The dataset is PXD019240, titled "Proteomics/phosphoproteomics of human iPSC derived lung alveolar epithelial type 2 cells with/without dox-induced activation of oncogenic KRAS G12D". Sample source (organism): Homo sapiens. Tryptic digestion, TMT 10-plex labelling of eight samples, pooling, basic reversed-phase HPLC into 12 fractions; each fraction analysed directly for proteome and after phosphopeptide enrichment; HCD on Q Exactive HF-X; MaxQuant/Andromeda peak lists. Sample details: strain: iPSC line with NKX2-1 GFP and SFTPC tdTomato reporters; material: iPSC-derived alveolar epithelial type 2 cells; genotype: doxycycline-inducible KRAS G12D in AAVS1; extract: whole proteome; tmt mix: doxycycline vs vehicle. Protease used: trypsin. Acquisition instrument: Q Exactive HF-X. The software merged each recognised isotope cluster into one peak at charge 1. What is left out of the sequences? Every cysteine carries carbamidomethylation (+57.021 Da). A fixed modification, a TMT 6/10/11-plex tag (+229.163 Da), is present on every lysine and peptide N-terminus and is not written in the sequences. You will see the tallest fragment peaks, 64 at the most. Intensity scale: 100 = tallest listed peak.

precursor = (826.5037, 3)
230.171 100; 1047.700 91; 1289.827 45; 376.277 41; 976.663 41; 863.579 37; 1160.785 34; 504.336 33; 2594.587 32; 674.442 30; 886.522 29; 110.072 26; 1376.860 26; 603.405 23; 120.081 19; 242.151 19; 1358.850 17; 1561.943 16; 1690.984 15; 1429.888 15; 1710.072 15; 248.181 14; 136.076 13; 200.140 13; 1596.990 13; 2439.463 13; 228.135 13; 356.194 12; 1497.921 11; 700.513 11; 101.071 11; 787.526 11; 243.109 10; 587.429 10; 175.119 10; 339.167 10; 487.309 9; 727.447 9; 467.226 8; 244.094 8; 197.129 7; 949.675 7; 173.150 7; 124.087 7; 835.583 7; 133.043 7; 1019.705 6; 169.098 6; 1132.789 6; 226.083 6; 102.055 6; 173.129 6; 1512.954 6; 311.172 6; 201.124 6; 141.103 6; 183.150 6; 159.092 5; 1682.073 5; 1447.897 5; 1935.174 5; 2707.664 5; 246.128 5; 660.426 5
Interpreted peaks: 376.277: y1 +K, 504.336: y2 +Q, 603.405: y3 +V, 674.442: y4 +A, 787.526: y5 +L, 587.429: b1 +K, 700.513: b2 +I, 863.579: b3 +Y, 976.663: b4 +L, 1047.700: b5 +A, 1160.785: b6 +I, 1289.827: b7 +E, 1376.860: b8 +S, 1447.897: b9 +A, 1561.943: b10 +N, 1690.984: b11 +E, 487.309: y2-NH3, 1358.850: b8-H2O, 1429.888: b9-H2O, 835.583: a3, 1019.705: a5, 1132.789: a6, 200.140: int. VQ-CO, 226.083: int. NE-H2O, 228.135: int. VQ, 244.094: int. NE, 101.071: immonium Q, 102.055: immonium E, 136.076: immonium Y, 230.171: tag ion
Top candidate: KIYLAIESANELAVQK (very high)
Mods: only the fixed ones
Formula: C105[13C]12H196N23[15N]3O31
Precursor error: +0.8 ppm
Explained intensity: 66%
Backbone bonds with an ion: 15 of 15
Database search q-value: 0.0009
Organism: Homo sapiens
Measured neutral mass: 2476.489 Da
Order taken from the database: none